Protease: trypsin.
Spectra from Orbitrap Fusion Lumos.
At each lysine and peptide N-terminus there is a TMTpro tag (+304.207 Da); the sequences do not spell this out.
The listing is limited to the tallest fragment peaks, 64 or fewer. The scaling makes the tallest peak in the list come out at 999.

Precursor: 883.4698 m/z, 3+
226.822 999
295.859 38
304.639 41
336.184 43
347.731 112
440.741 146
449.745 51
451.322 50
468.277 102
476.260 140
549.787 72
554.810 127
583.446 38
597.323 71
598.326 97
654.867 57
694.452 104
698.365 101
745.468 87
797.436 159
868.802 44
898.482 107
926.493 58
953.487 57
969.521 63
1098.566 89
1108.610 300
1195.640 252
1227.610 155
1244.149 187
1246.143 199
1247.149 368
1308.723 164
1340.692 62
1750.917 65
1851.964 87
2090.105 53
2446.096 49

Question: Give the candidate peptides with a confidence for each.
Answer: YETVTAEELLSPMADKSR
Chance of being right: 0.90
Also possible: -

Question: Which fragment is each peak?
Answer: y3+ at 694.452, y3++ at 347.731, y7+ at 1108.610, y7++ at 554.810, y8+ at 1195.640, y8++ at 598.326, y9+ at 1308.723, y9++ at 654.867, y13+ at 1750.917, y14+ at 1851.964, y14++ at 926.493, b1+ at 468.277, b2+ at 597.323, b3+ at 698.365, b4+ at 797.436, b5+ at 898.482, b6+ at 969.521, b7+ at 1098.566, b8+ at 1227.610, b9+ at 1340.692

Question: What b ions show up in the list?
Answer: b1, b2, b3, b4, b5, b6, b7, b8 and b9.

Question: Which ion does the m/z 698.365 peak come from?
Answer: m/z 698.365 = b3+; the first 3 residues (YET), charge 1+.